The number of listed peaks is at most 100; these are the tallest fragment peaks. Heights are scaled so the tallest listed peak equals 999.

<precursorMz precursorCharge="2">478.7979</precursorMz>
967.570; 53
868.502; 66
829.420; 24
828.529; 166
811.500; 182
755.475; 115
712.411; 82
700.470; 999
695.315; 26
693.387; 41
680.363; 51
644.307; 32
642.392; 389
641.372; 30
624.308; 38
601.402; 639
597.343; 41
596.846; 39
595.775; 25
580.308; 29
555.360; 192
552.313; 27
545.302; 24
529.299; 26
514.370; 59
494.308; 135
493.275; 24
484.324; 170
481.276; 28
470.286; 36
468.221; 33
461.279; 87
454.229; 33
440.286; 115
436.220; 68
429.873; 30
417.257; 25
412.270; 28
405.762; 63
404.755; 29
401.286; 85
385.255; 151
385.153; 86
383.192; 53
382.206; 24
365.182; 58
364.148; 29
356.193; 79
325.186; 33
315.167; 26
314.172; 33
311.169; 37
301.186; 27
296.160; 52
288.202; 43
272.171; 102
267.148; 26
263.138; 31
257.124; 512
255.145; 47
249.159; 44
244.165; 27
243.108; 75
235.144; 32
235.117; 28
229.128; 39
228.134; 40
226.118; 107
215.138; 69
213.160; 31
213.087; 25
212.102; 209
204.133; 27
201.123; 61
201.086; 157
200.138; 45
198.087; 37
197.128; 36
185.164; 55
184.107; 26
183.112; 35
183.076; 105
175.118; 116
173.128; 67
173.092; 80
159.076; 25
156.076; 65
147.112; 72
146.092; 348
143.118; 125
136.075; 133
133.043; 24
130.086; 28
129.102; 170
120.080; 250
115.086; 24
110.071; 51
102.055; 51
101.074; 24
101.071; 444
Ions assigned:
mz,ion
175.118,y1 +R
288.202,y2 +I
401.286,y3 +L
514.370,y4 +L
601.402,y5 +S
700.470,y6 +V
828.529,y7 +Q
257.124,b2 +[+57.0215]-AQ
356.193,b3 +V
811.500,y7-17
405.762,y7-18^2+
101.071,a1
229.128,a2
470.286,prec-17^2+
315.167,internal QVS
Top candidate: [+57.0215]-AQVSLLIR - 0.90
Modified residues: carbamidomethylation on the N-terminus
Elemental formula: C42H77N13O12
Monoisotopic mass: 955.5815 Da
Share of listed intensity explained: 38%
Backbone bonds with an ion: 7 of 7
Source protein: Prohibitin-2 (PHB2, Q99623)
Location: 158-165
Organism: Homo sapiens
Precursor neutral mass: 955.581 Da
Order not shown by the fragments: none

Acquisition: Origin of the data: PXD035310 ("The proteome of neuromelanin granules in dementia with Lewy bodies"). The sample under study is from Homo sapiens. Protease for the digest: trypsin. Instrument: Orbitrap Fusion Lumos (fragmentation by HCD).